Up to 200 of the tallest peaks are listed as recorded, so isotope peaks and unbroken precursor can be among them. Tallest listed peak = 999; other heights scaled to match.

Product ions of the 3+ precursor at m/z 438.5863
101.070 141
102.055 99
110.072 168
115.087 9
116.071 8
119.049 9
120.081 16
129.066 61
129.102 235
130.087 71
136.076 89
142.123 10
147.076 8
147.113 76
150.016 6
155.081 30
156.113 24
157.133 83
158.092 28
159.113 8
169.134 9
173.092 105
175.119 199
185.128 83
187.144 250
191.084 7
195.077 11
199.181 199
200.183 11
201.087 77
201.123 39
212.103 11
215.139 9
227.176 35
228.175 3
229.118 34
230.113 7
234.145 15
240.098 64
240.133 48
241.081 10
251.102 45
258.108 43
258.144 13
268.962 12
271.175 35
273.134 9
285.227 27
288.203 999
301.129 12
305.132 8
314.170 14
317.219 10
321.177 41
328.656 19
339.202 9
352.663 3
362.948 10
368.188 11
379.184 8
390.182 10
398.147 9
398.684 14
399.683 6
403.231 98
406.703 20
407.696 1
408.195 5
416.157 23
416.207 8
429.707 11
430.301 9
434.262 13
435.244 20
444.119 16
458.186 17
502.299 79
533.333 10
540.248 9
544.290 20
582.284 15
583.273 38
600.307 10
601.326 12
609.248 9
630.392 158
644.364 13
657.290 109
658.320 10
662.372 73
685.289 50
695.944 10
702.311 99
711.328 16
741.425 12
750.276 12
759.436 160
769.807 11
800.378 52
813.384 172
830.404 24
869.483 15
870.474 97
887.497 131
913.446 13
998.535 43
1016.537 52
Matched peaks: 101.070 (immonium Q) | 102.055 (immonium E) | 157.133 (LA-28 internal) | 158.092 (y_1-17) | 173.092 (AE-28 internal) | 175.119 (y_1) | 185.128 (LA internal) | 199.181 (a_2) | 200.183 (a_2+i) | 201.087 (AE internal) | 201.123 (DI-28 internal) | 227.176 (b_2) | 229.118 (DI internal) | 230.113 (EQ-28 internal) | 240.098 (EQ-18 internal) | 240.133 (EK-18 internal) | 258.108 (EQ internal) | 258.144 (EK internal) | 271.175 (y_2-17) | 288.203 (y_2) | 314.170 (LAE internal) | 403.231 (y_3) | 435.244 (y_7-18(2+)) | 458.186 (AEQE internal) | 502.299 (y_4) | 544.290 (y_9(2+)) | 630.392 (y_5) | 741.425 (y_6-18) | 759.436 (y_6) | 869.483 (y_7-18) | 870.474 (y_7-17) | 887.497 (y_7) | 998.535 (y_8-18) | 1016.537 (y_8)
Best match: ILAEQEKVDIR
Match confidence: 0.75
Other candidates: LLAEQEKVDIR, 0.25
Precursor neutral mass: 1312.737 Da
Apparently also in the isolation window: TIEVLSSK, charge 2, m/z 438.76; its peaks: 147.113 (y_1) | 215.139 (b_2) | 234.145 (y_2) | 321.177 (y_3) | 434.262 (y_4) | 533.333 (y_5) | 662.372 (y_6)

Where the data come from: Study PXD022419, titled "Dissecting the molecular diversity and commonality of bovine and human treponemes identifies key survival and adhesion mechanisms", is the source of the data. Protease: trypsin. The mass spectrometer was Q Exactive.